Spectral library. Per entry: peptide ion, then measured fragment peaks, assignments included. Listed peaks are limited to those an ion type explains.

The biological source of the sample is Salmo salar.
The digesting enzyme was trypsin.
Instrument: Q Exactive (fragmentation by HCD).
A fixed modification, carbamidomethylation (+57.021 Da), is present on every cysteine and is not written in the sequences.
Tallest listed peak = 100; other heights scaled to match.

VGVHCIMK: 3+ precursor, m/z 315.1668
104.053 16 M immonium
110.072 50 H immonium
129.102 100 a2
130.086 36 y1-NH3
147.113 41 y1
157.097 9 b2
237.134 5 int(VH)
246.127 11 int(CI-CO)
260.143 3 y2-H2O
274.122 11 int(CI)
278.153 17 y2
294.156 13 int(GVH)
298.097 24 int(HC)
344.667 57 y5 2+
391.237 5 y3
411.181 17 int(HCI)
422.712 13 y7 2+
454.186 12 int(GVHC)
542.222 8 int(HCIM)
551.268 18 y4
688.327 19 y5
Assignment confidence: secure

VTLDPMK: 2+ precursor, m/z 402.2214
129.102 33 y1-H2O
130.086 14 y1-NH3
147.113 27 y1
173.128 40 a2
183.113 8 b2-H2O
187.144 6 int(TL-CO)
201.106 14 int(PM-CO)
201.123 25 b2
215.138 5 int(TL)
229.100 10 int(PM)
278.153 12 y2
330.167 4 int(TLD)
375.206 100 y3
490.231 6 y4
603.316 19 y5
704.364 29 y6
Assignment confidence: secure

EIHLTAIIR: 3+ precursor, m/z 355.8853
110.072 29 H immonium
158.092 7 y1-NH3
175.119 62 y1
199.180 7 int(II-CO)
201.147 6 y3 2+
215.138 4 a2
223.155 4 int(IH-CO)
227.175 3 int(II)
251.150 12 int(IH)
271.176 15 y2-NH3
288.203 100 y2
288.660 4 b5-H2O 2+
362.182 53 b3-H2O
380.193 7 b3
401.287 45 y3
472.324 14 y4
475.267 17 b4-H2O
573.369 4 y5
576.314 18 b5-H2O
647.351 5 b6-H2O
686.456 3 y6
Assignment confidence: secure

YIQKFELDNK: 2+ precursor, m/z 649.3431
101.071 21 Q immonium
120.081 10 F immonium
129.102 68 y1-H2O
130.087 10 y1-NH3
136.076 85 Y immonium
147.113 19 y1
242.150 6 int(IQ)
243.146 5 y2-H2O
244.129 13 y2-NH3
249.122 4 int(FE-CO)
249.160 100 a2
257.161 8 int(QK)
261.156 57 y2
277.118 6 int(FE)
277.155 15 b2
376.183 9 y3
387.203 4 b3-H2O
405.213 13 b3
489.267 12 y4
502.263 7 y8-H2O 2+
502.759 16 y8-NH3 2+
618.307 11 y5
680.374 7 b5
748.348 5 y6-NH3
765.377 22 y6
876.440 4 y7-NH3
893.479 14 y7
1004.502 9 y8-NH3
1021.525 9 y8
Assignment confidence: secure

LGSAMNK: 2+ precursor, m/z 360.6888
104.054 11 M immonium
129.102 59 y1-H2O
130.086 26 y1-NH3
143.118 24 a2
147.113 69 y1
171.113 36 b2
198.088 23 int(GSA-H2O)
216.097 21 int(GSA)
244.129 19 y2-NH3
258.147 9 b3
261.156 65 y2
295.142 12 y6-H2O 2+
392.195 20 y3
463.233 24 y4
550.268 45 y5
589.271 21 y6-H2O
607.286 100 y6
Assignment confidence: secure